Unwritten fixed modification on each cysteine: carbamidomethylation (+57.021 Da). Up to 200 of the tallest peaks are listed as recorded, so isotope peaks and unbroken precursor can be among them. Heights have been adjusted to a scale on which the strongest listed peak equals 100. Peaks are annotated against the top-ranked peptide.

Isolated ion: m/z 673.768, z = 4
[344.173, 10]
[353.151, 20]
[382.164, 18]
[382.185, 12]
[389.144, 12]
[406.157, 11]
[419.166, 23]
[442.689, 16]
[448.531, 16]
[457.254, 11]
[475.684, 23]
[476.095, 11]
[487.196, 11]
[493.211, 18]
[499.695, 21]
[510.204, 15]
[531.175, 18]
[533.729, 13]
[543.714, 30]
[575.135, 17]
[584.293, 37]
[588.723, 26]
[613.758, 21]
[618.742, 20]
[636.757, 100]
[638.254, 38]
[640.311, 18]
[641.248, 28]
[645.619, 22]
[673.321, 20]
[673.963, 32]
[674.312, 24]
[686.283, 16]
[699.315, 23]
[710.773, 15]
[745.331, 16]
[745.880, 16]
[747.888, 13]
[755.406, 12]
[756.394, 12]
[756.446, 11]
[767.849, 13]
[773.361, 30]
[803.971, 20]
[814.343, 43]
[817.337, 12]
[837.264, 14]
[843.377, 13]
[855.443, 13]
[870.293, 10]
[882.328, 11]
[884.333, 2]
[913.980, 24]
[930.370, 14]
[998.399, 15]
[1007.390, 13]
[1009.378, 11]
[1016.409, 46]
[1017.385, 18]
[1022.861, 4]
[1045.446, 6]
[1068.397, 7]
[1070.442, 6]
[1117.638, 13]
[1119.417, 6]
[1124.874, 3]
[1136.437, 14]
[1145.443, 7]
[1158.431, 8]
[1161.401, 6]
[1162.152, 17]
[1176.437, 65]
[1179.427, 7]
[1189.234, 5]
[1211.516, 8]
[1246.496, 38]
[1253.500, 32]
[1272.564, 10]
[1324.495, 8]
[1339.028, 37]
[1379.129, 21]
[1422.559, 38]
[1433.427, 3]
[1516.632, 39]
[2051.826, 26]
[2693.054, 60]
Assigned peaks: 584.293 = y4, 699.315 = y5 +D, 814.343 = y6 +D, 1016.409 = y8 +SD, 1176.437 = y9 +C, 588.723 = y9++, 710.773 = y11++ +PF, 2051.826 = y16, 353.151 = b3 +HQS, 641.248 = b5 +QC, 442.689 = b7++ +KD, 543.714 = b9++ +SD, 636.757 = b10++ +W, 1516.632 = b12 +PF, 998.399 = y8-H2O, 499.695 = y8-H2O++, 1158.431 = y9-H2O, 1068.397 = b9-H2O, 389.144 = int. SDW
Ranking:
1. HQSQCKDSDWPFCSDDDWNHK [near certain]
Modified residues: only the fixed ones | Chemical formula: C113H154N34O40S2 | Intensity explained: 35% | Backbone bonds with an ion: 10 of 20 | From protein: Fibrinogen alpha chain (Fga, E9PV24) | Residues: 44-64 | Species: Mus musculus | Order taken from the database: H1-S3, Q4-C5, K6-D7, S8-D9, P11-F12, S14-D15, W18-K21

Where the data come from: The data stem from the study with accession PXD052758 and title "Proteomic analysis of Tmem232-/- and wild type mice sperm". Sample organism: Mus musculus. Conditions of this sample: material: sperm from caudal epididymis; time: 8 weeks old; multiplexed genotypes: Tmem232 knockout and wild type. For digestion, trypsin was used. Mass spectrometer used: timsTOF Pro. The software merged each recognised isotope cluster into one peak at charge 1.